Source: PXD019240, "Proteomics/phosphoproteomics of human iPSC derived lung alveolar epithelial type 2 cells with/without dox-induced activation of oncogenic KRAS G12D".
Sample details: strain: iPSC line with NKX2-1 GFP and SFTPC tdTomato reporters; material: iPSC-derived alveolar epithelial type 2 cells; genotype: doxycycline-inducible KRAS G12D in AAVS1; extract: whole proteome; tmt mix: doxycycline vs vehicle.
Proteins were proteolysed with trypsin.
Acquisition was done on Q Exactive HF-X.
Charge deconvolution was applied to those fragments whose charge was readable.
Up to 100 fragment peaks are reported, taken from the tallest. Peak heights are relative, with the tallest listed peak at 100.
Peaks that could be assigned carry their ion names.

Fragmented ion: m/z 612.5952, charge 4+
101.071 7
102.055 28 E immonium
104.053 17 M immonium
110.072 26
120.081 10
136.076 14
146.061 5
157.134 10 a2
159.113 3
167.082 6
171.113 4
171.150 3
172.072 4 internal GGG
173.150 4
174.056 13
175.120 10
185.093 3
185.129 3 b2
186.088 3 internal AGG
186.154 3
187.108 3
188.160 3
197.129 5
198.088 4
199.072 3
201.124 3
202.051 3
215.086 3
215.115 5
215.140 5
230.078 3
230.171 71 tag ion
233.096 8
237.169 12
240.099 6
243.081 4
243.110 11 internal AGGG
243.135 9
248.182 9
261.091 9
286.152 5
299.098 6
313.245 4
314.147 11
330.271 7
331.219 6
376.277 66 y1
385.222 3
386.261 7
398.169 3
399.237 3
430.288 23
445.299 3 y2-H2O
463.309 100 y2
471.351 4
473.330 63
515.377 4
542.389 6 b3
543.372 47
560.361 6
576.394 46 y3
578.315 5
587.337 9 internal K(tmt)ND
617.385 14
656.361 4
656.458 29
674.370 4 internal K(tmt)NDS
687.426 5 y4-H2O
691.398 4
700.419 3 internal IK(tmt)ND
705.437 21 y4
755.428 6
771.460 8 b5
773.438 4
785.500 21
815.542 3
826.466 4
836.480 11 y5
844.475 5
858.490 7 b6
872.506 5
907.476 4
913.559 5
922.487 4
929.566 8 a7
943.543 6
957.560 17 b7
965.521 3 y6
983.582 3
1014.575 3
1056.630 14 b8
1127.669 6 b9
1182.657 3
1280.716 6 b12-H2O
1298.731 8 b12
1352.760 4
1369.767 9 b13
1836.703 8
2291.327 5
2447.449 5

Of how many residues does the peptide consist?
20 residues.

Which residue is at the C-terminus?
K = lysine.

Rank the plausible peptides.
AIK(tmt)NDSVVAGGGAIEMELSK(tmt)
Probability: 99%

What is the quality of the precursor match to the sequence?
The expected m/z is 612.5950, making the error +0.4 ppm.